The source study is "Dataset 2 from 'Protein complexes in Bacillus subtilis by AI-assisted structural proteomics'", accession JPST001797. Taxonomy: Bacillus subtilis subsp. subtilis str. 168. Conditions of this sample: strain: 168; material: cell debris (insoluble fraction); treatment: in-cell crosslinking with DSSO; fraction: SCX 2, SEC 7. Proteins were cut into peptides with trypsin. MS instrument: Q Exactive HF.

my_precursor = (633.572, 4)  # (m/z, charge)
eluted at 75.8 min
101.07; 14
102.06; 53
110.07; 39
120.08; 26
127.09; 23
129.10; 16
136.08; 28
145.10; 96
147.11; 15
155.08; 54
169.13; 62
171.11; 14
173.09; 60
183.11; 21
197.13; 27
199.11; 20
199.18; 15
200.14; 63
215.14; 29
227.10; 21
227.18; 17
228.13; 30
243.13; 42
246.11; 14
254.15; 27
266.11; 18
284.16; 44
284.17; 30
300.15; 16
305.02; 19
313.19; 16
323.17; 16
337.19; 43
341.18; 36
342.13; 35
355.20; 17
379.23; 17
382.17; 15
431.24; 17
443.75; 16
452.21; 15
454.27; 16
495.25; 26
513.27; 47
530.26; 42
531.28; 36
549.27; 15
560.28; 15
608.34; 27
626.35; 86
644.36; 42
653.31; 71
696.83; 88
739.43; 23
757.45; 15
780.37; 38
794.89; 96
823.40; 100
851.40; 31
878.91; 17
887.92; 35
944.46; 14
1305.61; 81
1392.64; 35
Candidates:
- TATGSLLIEGPVSPEDLAGYEFHK (0.50)
- TATGSILIEGPVSPEDLAGYEFHK (0.50)
Leucine and isoleucine cannot be told apart here.
Neutral mass: 2530.259 Da
Annotation for the leading candidate:
- 823.40: y15²⁺
- 145.10: a2
- 794.89: y14²⁺
- 696.83: y12²⁺
- 626.35: b7-H2O
- 1305.61: y11
- 653.31: y11²⁺
- 169.13: int(PV-CO)
- 173.09: b2
- 155.08: b2-H2O
- 102.06: imm E
- 513.27: b6-H2O
- 284.16: int(PVS)
- 243.13: int(IE)
- 644.36: b7
- 530.26: y14³⁺
- 110.07: imm H
- 780.37: y6
- 531.28: b6
- 341.18: int(GPVS)
- 1392.64: y12
- 342.13: int(PED)
- 887.92: y16²⁺
- 851.40: y7
- 284.17: y2
- 215.14: int(IE-CO)
- 136.08: imm Y
- 254.15: int(GPV)
- 197.13: int(PV)
- 120.08: imm F
- 739.43: b8-H2O
- 227.10: int(PE)
- 199.11: int(PE-CO)
- 431.24: y3
- 227.18: int(LL)
- 878.91: y16-H2O²⁺
- 129.10: y1-H2O
- 300.15: int(IEG)
- 199.18: int(LL-CO)
- 549.27: y15³⁺
- 382.17: y6-NH3²⁺
- 147.11: y1
- 560.28: y4
- 757.45: b8
- 944.46: y17²⁺
- 246.11: int(TGS)